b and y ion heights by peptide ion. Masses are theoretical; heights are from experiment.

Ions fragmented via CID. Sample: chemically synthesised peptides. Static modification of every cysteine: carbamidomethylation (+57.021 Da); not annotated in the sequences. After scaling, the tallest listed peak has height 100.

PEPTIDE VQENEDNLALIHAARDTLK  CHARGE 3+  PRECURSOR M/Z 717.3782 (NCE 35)
228.134;3.6% "b2"
238.639;0.1% "y4++"
260.197;0.1% "y2"
352.208;0.1% "y6++"
357.177;1.9% "b3"
361.245;0.6% "y3"
387.727;0.2% "y7++"
456.257;0.4% "y8++"
471.220;0.6% "b4"
476.271;0.2% "y4"
512.799;0.7% "y9++"
569.341;1.1% "y10++"
600.262;0.9% "b5"
604.859;1.5% "y11++"
632.373;0.4% "y5"
661.401;1.0% "y12++"
688.844;0.4% "b12++"
703.410;0.9% "y6"
724.362;0.1% "b13++"
759.881;0.1% "b14++"
774.447;0.5% "y7"
775.936;4.2% "y14++"
829.332;0.1% "b7"
837.932;0.2% "b15++"
840.457;5.7% "y15++"
895.445;0.7% "b16++"
897.479;23.2% "y16++"
911.506;0.6% "y8"
942.416;0.2% "b8"
962.000;100.0% "y17++"
1002.511;0.7% "b18++"
1013.453;0.2% "b9"
1024.590;0.4% "y9"
1026.029;0.7% "y18++"
1126.537;0.1% "b10"
1137.674;0.2% "y10"
1208.711;0.1% "y11"
1239.622;0.1% "b11"
1321.795;0.1% "y12"
1376.680;0.1% "b12"
1447.718;0.1% "b13"

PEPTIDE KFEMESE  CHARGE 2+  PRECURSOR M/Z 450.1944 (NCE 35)
148.060;22.2% "y1"
235.092;58.7% "y2"
276.171;7.5% "b2"
333.152;1.1% "b5++"
364.135;11.7% "y3"
376.668;14.0% "b6++"
405.213;33.0% "b3"
495.176;30.5% "y4"
536.254;23.0% "b4"
624.218;7.5% "y5"
665.296;100.0% "b5"
752.328;54.0% "b6"
771.287;1.9% "y6"

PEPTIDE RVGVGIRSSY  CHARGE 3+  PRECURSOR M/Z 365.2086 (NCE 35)
157.103;0.3% "b3++"
182.081;24.6% "y1"
206.637;1.1% "b4++"
235.148;3.8% "b5++"
256.177;0.9% "b2"
256.627;0.9% "y4++"
269.113;1.5% "y2"
291.690;8.4% "b6++"
313.169;10.4% "y5++"
313.198;10.4% "b3"
341.680;31.7% "y6++"
356.145;34.2% "y3"
369.740;1.3% "b7++"
391.214;0.6% "y7++"
412.267;15.7% "b4"
413.256;5.8% "b8++"
419.725;0.4% "y8++"
456.772;100.0% "b9++"
469.259;16.3% "y9++"
469.288;16.3% "b5"
512.246;19.9% "y4"
582.372;2.8% "b6"
625.330;2.6% "y5"
682.352;5.2% "y6"
738.473;0.1% "b7"
781.420;0.1% "y7"
825.505;0.1% "b8"

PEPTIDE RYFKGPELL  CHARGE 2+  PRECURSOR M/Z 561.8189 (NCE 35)
245.186;4.2% "y2"
298.171;0.4% "b4++"
320.172;5.7% "b2"
374.229;0.2% "y3"
375.208;2.9% "b6++"
402.237;0.4% "y7++"
439.730;29.4% "b7++"
467.240;28.1% "b3"
471.281;5.8% "y4"
496.272;100.0% "b8++"
528.303;7.4% "y5"
595.335;47.4% "b4"
652.357;11.3% "b5"
656.398;4.5% "y6"
749.409;1.6% "b6"
803.466;2.4% "y7"
878.452;10.5% "b7"
966.529;3.1% "y8"
991.536;1.6% "b8"

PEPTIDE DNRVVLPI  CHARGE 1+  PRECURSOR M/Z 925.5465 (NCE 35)
342.239;0.4% "y3"
386.178;1.8% "b3"
441.307;0.6% "y4"
485.247;1.6% "b4"
540.376;0.1% "y5"
584.315;3.4% "b5"
696.477;2.2% "y6"
697.399;12.8% "b6"
794.452;4.0% "b7"
810.520;100.0% "y7"

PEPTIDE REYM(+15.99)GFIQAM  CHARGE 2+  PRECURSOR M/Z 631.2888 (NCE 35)
221.095;7.9% "y2"
286.151;1.2% "b2"
327.139;0.1% "b5++"
349.154;8.5% "y3"
400.673;1.9% "b6++"
449.214;5.2% "b3"
457.215;6.1% "b7++"
462.238;8.5% "y4"
521.245;14.1% "b8++"
556.763;100.0% "b9++"
596.250;5.4% "b4"
609.307;2.9% "y5"
653.271;1.4% "b5"
666.328;5.6% "y6"
800.340;18.0% "b6"
813.363;3.8% "y7"
913.424;26.6% "b7"
976.427;1.2% "y8"
1041.482;26.9% "b8"
1105.469;0.1% "y9"
1112.519;4.7% "b9"

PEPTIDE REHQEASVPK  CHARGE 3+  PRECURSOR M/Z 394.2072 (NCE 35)
147.113;10.3% "y1"
172.121;0.7% "y3++"
212.109;6.0% "b3++"
215.637;1.6% "y4++"
244.166;24.6% "y2"
251.155;9.8% "y5++"
276.138;24.8% "b4++"
286.151;5.8% "b2"
315.676;50.0% "y6++"
340.659;41.3% "b5++"
343.234;8.6% "y3"
376.178;100.0% "b6++"
379.706;53.7% "y7++"
419.694;32.9% "b7++"
423.210;51.7% "b3"
430.266;10.8% "y4"
448.235;7.7% "y8++"
469.228;17.6% "b8++"
501.303;24.6% "y5"
512.757;8.5% "y9++"
551.268;6.5% "b4"
630.346;15.5% "y6"
751.348;2.0% "b6"
758.404;1.4% "y7"
838.380;2.7% "b7"
937.449;3.5% "b8"
1024.506;0.2% "y9"

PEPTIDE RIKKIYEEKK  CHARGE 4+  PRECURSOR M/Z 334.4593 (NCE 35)
138.108;4.0% "y2++"
147.113;11.2% "y1"
178.436;1.9% "y4+++"
199.647;0.9% "b3++"
202.629;22.2% "y3++"
213.827;0.6% "b5+++"
232.790;0.5% "y5+++"
263.695;32.9% "b4++"
267.150;1.2% "y4++"
270.192;12.8% "b2"
270.485;12.8% "y6+++"
275.208;8.2% "y2"
313.183;27.8% "y7+++"
348.682;4.2% "y5++"
354.210;3.3% "b8+++"
355.882;0.9% "y8+++"
396.908;21.4% "b9+++"
398.287;38.5% "b3"
401.769;1.2% "b6++"
404.250;9.3% "y3"
405.224;20.3% "y6++"
466.290;100.0% "b7++"
469.271;15.9% "y7++"
526.382;1.1% "b4"
530.811;17.8% "b8++"
533.293;7.4% "y4"
533.319;7.4% "y8++"
696.356;1.5% "y5"
809.440;0.4% "y6"

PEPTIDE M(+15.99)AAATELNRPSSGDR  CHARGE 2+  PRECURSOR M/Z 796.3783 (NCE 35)
290.117;4.7% "b3"
290.146;4.7% "y2"
347.167;4.1% "y3"
361.154;4.8% "b4"
387.696;2.1% "y7++"
434.199;6.1% "y4"
462.202;1.1% "b5"
501.260;39.0% "y9++"
521.231;3.6% "y5"
565.781;14.8% "y10++"
591.244;1.8% "b6"
616.305;11.5% "y11++"
618.284;73.0% "y6"
623.298;1.7% "b12++"
651.809;11.4% "b13++"
651.823;11.4% "y12++"
687.342;39.9% "y13++"
704.328;3.4% "b7"
709.322;4.0% "b14++"
722.861;10.0% "y14++"
774.385;24.8% "y7"
888.428;1.7% "y8"
974.472;27.8% "b9"
1001.512;12.0% "y9"
1071.525;1.9% "b10"
1130.555;2.5% "y10"
1158.557;4.7% "b11"
1302.611;2.8% "b13"
1302.640;2.8% "y12"
1373.677;1.6% "y13"
1417.638;100.0% "b14"